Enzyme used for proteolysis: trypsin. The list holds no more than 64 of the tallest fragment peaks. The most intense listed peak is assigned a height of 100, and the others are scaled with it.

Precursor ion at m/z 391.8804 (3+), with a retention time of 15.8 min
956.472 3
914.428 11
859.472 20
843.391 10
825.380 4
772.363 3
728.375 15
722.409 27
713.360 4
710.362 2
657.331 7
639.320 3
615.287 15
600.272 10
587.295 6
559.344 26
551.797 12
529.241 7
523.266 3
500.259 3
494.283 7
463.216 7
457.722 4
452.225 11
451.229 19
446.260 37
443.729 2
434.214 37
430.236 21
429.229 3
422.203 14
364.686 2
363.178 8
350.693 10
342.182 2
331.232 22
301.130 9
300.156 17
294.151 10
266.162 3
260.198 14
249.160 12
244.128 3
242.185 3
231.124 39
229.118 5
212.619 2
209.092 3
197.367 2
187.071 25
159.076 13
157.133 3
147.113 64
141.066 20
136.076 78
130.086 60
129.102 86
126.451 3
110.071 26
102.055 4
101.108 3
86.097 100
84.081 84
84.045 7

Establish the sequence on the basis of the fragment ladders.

Precursor record: m/z 391.8804 | charge 3+ | neutral mass 1172.619 Da.

With water plus a proton (19.018) as the starting point, the y ladder from the C-terminus reads:
y1 147.113: +128.095 = K
y2 260.198: +113.085 = L/I
y3 331.232: +71.034 = A
y4 446.260: +115.028 = D
y5 559.344: +113.084 = L/I
y6 722.409: +163.065 = Y
y7 859.472: +137.063 = H
Last y -> MH+ (whole peptide): 314.15 = possibly K + W, or Q + W

b-ion series, N-terminus onward, starting at 1.007 (a proton):
b? 187.071: +186.064 = possibly W, or A + D, or E + G
b? 452.225: +265.154 = possibly H + K
b? 615.287: +163.062 = Y
b? 728.375: +113.088 = L/I
b? 843.391: +115.016 = D
b? 914.428: +71.037 = A
Subtract the last b ion from the whole peptide (MH+, less water): 241.19 = possibly K + L/I

The complement of y 859.472 lies 128.09 from b 187.071: K

These singly charged ions give only part of the sequence: <186.064>KHYLDALK. Any L could be I.

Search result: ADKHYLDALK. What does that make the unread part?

The gap of 186.064 is AD, calculated 186.064.
The peptide's calculated mass is 1172.619 Da.

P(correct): 0.99
Marked peaks:
84.081: Imm-K-NH3
86.097: Imm-L/I
101.108: Imm-K
110.071: Imm-H
129.102: y(1)-H2O
130.086: y(1)-NH3
136.076: Imm-Y
147.113: y(1)
159.076: a(2)
187.071: b(2)
229.118: internal LD
242.185: y(2)-H2O
244.128: internal DK
260.198: y(2)
266.162: internal KH
300.156: internal LDA
301.130: internal HY
331.232: y(3)
364.686: b(6)^2+
422.203: b(7)^2+
429.229: y(4)-NH3
430.236: y(7)^2+
434.214: b(4)-H2O
446.260: y(4)
452.225: b(4)
457.722: b(8)^2+
463.216: internal YLDA
494.283: y(8)^2+
529.241: internal HYLD
551.797: y(9)^2+
559.344: y(5)
587.295: a(5)
615.287: b(5)
710.362: b(6)-H2O
722.409: y(6)
728.375: b(6)
825.380: b(7)-H2O
843.391: b(7)
859.472: y(7)
914.428: b(8)